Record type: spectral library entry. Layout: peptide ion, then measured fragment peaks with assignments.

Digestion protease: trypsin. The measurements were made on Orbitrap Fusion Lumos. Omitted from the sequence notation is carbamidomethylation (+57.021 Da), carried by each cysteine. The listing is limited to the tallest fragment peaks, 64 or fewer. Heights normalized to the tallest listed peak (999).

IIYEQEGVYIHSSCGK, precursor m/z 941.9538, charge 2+
101.0707 65 (imm Q)
110.0710 72 (imm H)
129.1020 54 (y1-H2O)
136.0755 411 (imm Y)
147.1125 30 (y1)
199.1801 691 (a2)
204.1336 107 (y2)
225.0976 54 (HS internal)
227.1749 506 (b2)
240.0976 101 (EQ-H2O internal)
241.0818 36
249.1591 92 (IY-CO internal)
258.1079 136 (EQ internal)
265.1176 182 (YE-CO internal)
277.1545 72 (IY internal)
286.1394 32 (EGV internal)
293.1127 319 (YE internal)
310.1409 54
315.1281 49 (QEG internal)
320.1613 45 (GVY internal)
345.2161 33
364.1645 157 (y3)
369.1367 30
390.2376 137 (b3)
397.1735 77
406.1963 65 (IYE internal)
414.2117 66 (YIH internal)
421.1699 193 (YEQ internal)
426.1628 32
451.1952 253 (y4)
519.2813 51 (b4)
525.2288 53
534.2576 31 (IYEQ internal)
538.2280 483 (y5)
547.1920 57
550.2137 60 (YEQE internal)
560.2331 55
570.2982 62
657.2668 128
658.2839 42
674.8024 42
675.2856 999 (y6)
699.3419 32
706.3026 34
788.3701 341 (y7)
810.3765 41
820.3730 32
869.3721 31
933.4328 45 (p-NH3++)
951.4326 570 (y8)
1050.5042 138 (y9)
1107.5220 600 (y10)
1119.5020 30
1206.5408 31
1218.5410 130
1236.5658 340 (y11)
1346.6091 115 (y12-H2O)
1347.6069 249 (y12-NH3)
1364.6082 55
1365.6266 58
1475.6495 35 (y13-H2O)
1493.6678 150 (y13)
1656.7267 119 (y14)
1866.8300 30
Confidence in the match: very high